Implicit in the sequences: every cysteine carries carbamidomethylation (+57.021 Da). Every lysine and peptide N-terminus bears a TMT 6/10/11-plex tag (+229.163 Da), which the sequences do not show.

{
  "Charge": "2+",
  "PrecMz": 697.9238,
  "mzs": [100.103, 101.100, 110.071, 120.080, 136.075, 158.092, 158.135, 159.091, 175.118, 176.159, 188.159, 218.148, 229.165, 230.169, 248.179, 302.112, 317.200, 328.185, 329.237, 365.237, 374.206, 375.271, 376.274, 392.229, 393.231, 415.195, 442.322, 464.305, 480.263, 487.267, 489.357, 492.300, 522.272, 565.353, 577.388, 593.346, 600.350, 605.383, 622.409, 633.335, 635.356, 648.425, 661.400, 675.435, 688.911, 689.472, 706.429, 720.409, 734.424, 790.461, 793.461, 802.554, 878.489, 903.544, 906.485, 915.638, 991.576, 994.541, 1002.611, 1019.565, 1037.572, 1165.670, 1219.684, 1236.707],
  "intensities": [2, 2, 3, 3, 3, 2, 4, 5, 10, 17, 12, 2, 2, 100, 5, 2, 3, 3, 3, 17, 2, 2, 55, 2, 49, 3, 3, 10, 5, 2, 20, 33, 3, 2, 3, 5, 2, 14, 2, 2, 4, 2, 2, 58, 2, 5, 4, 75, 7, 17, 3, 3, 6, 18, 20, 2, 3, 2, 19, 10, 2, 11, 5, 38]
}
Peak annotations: y1 (376.274), y2 (489.357), y3 (675.435), y4 (790.461), y5 (903.544), y6 (1002.611), b1 (393.231), b2 (492.300), b3 (605.383), b4 (720.409), b5 (906.485), b6 (1019.565), a1 (365.237), a2 (464.305), a3 (577.388), a5 (878.489), a6 (991.576), precursor-H2O++ (688.911), internal DW (302.112), internal VLD (328.185), internal LDW (415.195), immonium Y (136.075), immonium W (159.091), tag ion (230.169)
Proposed peptide: YVLDWIK, high
Mods: only the fixed ones
Precursor error: -3.2 ppm
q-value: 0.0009
From protein: Peptidase S1 domain-containing protein (NEMVEDRAFT_v1g101093, A7S1T0)
Observed mass: 1393.833 Da
Order not fixed by the main ion series: none

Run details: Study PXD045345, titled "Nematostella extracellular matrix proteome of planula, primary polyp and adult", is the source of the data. Species of origin: Nematostella vectensis. Sample conditions: material: decellularized mesoglea (extracellular matrix). Digestion enzyme: trypsin. Instrument for these spectra: Q Exactive.